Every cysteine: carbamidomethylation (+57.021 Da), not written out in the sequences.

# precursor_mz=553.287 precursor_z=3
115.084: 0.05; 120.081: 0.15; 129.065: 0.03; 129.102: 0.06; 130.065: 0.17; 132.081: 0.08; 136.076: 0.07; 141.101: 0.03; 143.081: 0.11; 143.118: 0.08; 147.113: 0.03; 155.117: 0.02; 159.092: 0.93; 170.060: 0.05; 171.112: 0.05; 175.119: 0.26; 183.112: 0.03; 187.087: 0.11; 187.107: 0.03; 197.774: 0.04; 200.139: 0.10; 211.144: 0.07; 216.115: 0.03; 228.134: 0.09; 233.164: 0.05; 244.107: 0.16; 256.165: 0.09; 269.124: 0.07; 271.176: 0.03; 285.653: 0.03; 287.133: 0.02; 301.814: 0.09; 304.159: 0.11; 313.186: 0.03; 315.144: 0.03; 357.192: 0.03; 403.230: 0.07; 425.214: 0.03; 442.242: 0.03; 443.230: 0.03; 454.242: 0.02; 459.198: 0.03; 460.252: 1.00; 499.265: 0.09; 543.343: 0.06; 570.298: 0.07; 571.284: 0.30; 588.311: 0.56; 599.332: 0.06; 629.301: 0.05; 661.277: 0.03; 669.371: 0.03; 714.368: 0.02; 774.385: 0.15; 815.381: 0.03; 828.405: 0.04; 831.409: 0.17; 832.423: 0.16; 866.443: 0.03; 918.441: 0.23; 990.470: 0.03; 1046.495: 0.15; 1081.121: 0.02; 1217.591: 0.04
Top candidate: AALWGLGASGWQGVER (99%)
Mods: none
Theoretical neutral mass: 1656.8372 Da
Bonds covered: 14 of 15
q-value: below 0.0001
Explained peaks: internal GA 129.065 | b2 143.081 | internal GL-28 143.118 | immonium W 159.092 | internal GL 171.112 | y1 175.119 | internal WG-28 216.115 | internal GLG 228.134 | internal WG 244.107 | b3 256.165 | y5-18^2 285.653 | y2-17 287.133 | y2 304.159 | internal WQ 315.144 | internal LWG 357.192 | y3 403.230 | b4 442.242 | internal SGWQ 459.198 | y4 460.252 | b5 499.265 | y5-18 570.298 | y5-17 571.284 | y5 588.311 | b7 669.371 | y6 774.385 | y7 831.409 | b10-18 866.443 | y8 918.441 | y10 1046.495

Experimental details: Source organism: Sordaria macrospora. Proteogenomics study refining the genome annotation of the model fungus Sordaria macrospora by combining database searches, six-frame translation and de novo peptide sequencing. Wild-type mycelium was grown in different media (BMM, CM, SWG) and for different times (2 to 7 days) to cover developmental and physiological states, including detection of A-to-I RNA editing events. Sample details: strain: R19027 (wild type); genotype: wild type; genome: PRJNA391581; material: mycelium; time: 7 days; medium: BMM liquid medium; method: trypsin digestion, pH 8. The protease here was trypsin.